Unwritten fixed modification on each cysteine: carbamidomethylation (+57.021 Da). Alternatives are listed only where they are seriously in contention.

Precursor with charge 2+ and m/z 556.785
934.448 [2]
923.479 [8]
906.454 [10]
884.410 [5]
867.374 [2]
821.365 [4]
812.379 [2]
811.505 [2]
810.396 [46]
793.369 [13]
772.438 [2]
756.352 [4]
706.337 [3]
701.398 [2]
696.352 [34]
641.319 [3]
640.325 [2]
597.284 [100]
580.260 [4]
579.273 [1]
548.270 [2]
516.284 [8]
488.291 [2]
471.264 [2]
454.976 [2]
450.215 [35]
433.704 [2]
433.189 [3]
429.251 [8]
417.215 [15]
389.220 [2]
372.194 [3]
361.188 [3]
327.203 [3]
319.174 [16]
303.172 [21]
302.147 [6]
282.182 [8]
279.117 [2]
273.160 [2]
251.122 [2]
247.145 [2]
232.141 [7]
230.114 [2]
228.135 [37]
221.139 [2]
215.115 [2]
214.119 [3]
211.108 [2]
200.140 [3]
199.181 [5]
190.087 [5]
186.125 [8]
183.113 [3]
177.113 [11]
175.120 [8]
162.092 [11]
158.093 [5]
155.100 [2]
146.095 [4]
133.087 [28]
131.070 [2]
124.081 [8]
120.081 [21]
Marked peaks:
175.120	y1+
232.141	y2+
319.174	y3+
450.215	y4+
597.284	y5+
696.352	y6+
810.396	y7+
923.479	y8+
190.087	b1+
303.172	b2+
417.215	b3+
516.284	b4+
158.093	y1-NH3+
215.115	y2-NH3+
302.147	y3-NH3+
433.189	y4-NH3+
579.273	y5-H2O+
580.260	y5-NH3+
793.369	y7-NH3+
906.454	y8-NH3+
162.092	a1+
389.220	a3+
488.291	a4+
548.270	p-NH3++
186.125	internal NV-CO
200.140	internal LN-CO
214.119	internal NV
228.135	internal LN
247.145	internal VF
251.122	internal FM-CO
279.117	internal FM
327.203	internal LNV
361.188	internal NVF
120.081	imm(F)
Matches:
1. [Acetyl]-FLNVFMSGR - 0.99
Backbone bonds with an ion: 8 of 8 | Source protein: C-Jun-amino-terminal kinase-interacting protein 1 (MAPK8IP1, Q9UQF2) | Protein positions: 460-468 | Protein's organism: Homo sapiens | Observed mass: 1111.555 Da

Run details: The sample material stems from Homo sapiens. Proteins were digested with trypsin. Note that fragmentation was by HCD.